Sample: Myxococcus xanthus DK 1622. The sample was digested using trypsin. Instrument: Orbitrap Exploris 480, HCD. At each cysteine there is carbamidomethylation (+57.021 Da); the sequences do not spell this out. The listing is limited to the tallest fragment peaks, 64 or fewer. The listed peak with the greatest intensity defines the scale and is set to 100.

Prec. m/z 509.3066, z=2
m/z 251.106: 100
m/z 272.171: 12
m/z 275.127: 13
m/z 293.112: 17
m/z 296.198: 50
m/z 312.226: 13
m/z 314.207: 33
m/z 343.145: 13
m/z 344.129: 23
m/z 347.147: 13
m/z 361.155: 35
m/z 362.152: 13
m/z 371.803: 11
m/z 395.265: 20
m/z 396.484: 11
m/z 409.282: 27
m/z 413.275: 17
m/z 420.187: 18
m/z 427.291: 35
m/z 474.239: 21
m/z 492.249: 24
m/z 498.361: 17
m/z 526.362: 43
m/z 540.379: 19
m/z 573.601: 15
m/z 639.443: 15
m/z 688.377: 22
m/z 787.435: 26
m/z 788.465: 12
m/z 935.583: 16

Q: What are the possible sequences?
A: VLVTLLQTM
Est. probability: 99%
Other contenders: -

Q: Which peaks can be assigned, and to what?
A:
m/z 251.106: y2
m/z 296.198: internal LVT-H2O
m/z 312.226: b3
m/z 314.207: internal LVT
m/z 361.155: y3-H2O
m/z 395.265: b4-H2O
m/z 413.275: b4
m/z 427.291: internal LVTL
m/z 474.239: y4-H2O
m/z 492.249: y4
m/z 498.361: a5
m/z 526.362: b5
m/z 639.443: b6
m/z 787.435: y7-H2O